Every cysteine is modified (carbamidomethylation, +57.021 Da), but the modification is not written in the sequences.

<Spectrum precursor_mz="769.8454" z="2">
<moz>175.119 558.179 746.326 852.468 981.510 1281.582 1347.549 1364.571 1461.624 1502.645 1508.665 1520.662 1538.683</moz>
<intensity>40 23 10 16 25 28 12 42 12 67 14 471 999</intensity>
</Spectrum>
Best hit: QEYDESGPSIVHR with a sodium ion in place of a proton (+21.982 Da); the site is not settled, 40%
Fragment ions: 175.119 = y_1 +R | 852.468 = y_8 | 981.510 = y_9 +E | 558.179 = b_4 | 1364.571 = b_12 | 1347.549 = b_12-NH3 | 1538.683 = p

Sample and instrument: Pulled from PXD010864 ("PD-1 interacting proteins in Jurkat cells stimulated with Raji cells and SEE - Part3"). The sample comes from Homo sapiens. Experimental condition: strain: Jurkat T cells with Raji B cells; material: cell lysate; extract: Strep-Tactin affinity purification of PD-1 complexes. Cleavage enzyme: trypsin. Instrument: Orbitrap Fusion Lumos. Where isotope peaks gave a fragment's charge, it was converted to its singly charged m/z.